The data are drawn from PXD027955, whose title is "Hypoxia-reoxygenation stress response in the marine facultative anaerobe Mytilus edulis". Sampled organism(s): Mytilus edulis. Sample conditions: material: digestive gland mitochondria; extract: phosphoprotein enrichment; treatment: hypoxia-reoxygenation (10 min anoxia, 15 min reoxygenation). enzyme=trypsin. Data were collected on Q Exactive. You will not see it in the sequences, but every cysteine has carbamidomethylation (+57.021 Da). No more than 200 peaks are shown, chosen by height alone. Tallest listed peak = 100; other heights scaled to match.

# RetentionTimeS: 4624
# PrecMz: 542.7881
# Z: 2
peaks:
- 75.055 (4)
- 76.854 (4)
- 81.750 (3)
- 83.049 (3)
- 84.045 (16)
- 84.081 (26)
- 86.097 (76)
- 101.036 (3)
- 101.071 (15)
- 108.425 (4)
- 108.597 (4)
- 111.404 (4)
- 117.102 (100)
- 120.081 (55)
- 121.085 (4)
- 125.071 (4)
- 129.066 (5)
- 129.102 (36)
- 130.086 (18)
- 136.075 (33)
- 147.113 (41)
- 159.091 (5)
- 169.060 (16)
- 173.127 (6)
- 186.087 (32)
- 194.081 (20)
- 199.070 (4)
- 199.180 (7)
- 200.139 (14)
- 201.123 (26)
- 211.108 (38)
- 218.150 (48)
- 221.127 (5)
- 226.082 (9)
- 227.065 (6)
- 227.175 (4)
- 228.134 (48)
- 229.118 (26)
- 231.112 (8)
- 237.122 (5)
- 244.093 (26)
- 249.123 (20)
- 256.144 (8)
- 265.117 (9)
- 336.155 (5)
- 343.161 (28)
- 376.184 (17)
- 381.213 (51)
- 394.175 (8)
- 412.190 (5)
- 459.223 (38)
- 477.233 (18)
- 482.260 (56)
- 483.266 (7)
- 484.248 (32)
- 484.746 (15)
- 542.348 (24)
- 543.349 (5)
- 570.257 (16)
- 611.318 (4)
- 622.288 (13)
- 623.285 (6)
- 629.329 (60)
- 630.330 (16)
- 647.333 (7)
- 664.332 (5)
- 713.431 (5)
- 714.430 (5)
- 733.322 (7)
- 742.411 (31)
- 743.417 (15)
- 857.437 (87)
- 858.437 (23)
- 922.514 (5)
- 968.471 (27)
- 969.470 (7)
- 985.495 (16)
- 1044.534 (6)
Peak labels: 84.045 immonium Q-NH3 | 84.081 immonium K-NH3 | 86.097 immonium L/I | 101.071 immonium Q | 120.081 immonium F | 121.085 immonium F isotope | 129.102 y1-H2O | 130.086 y1-NH3 | 136.075 immonium Y | 147.113 y1 | 200.139 a2 | 201.123 y2-NH3 | 211.108 b2-NH3 | 218.150 y2 | 221.127 internal FT-CO | 228.134 b2 | 229.118 internal DI | 231.112 internal FT-H2O | 237.122 internal TY-CO | 244.093 internal QD | 249.123 internal FT | 265.117 internal TY | 336.155 internal TYA | 343.161 b3 | 376.184 internal DIF | 381.213 y3 | 477.233 internal DIFT | 482.260 y4 | 483.266 y4 isotope | 484.248 y8-H2O^2+ | 484.746 y8-H2O^2+ isotope | 611.318 y5-H2O | 629.329 y5 | 630.330 y5 isotope | 742.411 y6 | 743.417 y6 isotope | 857.437 y7 | 858.437 y7 isotope | 968.471 y8-NH3 | 969.470 y8-NH3 isotope | 985.495 y8
ID: VQDIFTYAK
Confidence in the match: 0.99
Mods: none; Calculated mass: 1083.5601 Da; Precursor mass error: +1.5 ppm; Bonds covered: 8 of 8; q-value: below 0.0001; Species: Mytilus edulis; Order taken from the database: none